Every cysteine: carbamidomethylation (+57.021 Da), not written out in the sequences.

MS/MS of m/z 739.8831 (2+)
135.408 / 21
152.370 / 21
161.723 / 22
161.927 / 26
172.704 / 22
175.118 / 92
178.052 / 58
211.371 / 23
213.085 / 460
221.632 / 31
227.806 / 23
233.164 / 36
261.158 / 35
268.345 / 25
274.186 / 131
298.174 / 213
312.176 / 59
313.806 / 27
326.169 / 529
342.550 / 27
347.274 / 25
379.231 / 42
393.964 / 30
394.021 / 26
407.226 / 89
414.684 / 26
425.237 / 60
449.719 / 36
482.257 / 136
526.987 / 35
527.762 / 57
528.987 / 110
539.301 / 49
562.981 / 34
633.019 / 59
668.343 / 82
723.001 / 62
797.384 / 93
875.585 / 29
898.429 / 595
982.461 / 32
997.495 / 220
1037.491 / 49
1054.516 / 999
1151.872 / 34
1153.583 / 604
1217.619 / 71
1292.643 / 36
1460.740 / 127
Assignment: [Delta:H(2)C(2)]-EGIVGVTEEQVHR (0.90)
Backbone bonds with an ion: 10 of 12; Precursor neutral mass: 1477.752 Da; Order taken from the database: E1-G2, Q10-V11
Fragment matches:
135.408 / 21 <n/a>
152.370 / 21 <n/a>
161.723 / 22 <n/a>
161.927 / 26 <n/a>
172.704 / 22 <n/a>
175.118 / 92 <y1>
178.052 / 58 <n/a>
211.371 / 23 <n/a>
213.085 / 460 <b2>
221.632 / 31 <n/a>
227.806 / 23 <n/a>
233.164 / 36 <n/a>
261.158 / 35 <n/a>
268.345 / 25 <n/a>
274.186 / 131 <n/a>
298.174 / 213 <a3>
312.176 / 59 <y2>
313.806 / 27 <n/a>
326.169 / 529 <b3>
342.550 / 27 <n/a>
347.274 / 25 <n/a>
379.231 / 42 <n/a>
393.964 / 30 <n/a>
394.021 / 26 <n/a>
407.226 / 89 <b4-H2O>
414.684 / 26 <n/a>
425.237 / 60 <b4>
449.719 / 36 <y7(2+)>
482.257 / 136 <b5>
526.987 / 35 <n/a>
527.762 / 57 <y9(2+)>
528.987 / 110 <n/a>
539.301 / 49 <y4>
562.981 / 34 <n/a>
633.019 / 59 <n/a>
668.343 / 82 <y5>
723.001 / 62 <n/a>
797.384 / 93 <y6>
875.585 / 29 <n/a>
898.429 / 595 <y7>
982.461 / 32 <n/a>
997.495 / 220 <y8>
1037.491 / 49 <y9-NH3>
1054.516 / 999 <y9>
1151.872 / 34 <n/a>
1153.583 / 604 <y10>
1217.619 / 71 <n/a>
1292.643 / 36 <n/a>
1460.740 / 127 <n/a>

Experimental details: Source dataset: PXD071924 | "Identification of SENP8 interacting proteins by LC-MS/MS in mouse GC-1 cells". The sample under study is from Mus musculus. Sample details: strain: GC-1 spermatogonial cell line; material: cell lysate; extract: anti-Flag immunoprecipitation, in-gel digest. Digested with trypsin. Which instrument? Orbitrap Fusion Lumos. Where isotope peaks gave a fragment's charge, it was converted to its singly charged m/z.